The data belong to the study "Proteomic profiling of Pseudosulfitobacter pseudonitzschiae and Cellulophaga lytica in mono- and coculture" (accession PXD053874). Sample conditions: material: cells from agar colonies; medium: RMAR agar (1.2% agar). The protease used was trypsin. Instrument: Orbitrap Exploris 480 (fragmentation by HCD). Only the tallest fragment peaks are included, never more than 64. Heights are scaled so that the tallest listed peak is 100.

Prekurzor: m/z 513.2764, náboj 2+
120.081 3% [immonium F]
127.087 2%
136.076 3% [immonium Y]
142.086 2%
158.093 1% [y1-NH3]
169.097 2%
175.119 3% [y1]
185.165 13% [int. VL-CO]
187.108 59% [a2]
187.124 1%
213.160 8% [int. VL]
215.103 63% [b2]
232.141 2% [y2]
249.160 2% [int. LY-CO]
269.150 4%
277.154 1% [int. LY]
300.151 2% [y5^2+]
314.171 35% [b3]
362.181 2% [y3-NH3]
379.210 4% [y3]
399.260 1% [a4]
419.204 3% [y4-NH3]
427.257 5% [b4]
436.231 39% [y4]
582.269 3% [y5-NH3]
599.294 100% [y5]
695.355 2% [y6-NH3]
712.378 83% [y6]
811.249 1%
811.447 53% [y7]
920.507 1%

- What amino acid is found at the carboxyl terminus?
  R, that is, arginine.

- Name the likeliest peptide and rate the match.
  DVVLYGFGR
Confidence: 99%

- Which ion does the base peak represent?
  m/z 599.294 corresponds to y5, i.e. the last 5 residues (YGFGR), charge 1+.

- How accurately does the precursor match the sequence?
  The expected m/z is 513.2744, making the error +4.0 ppm.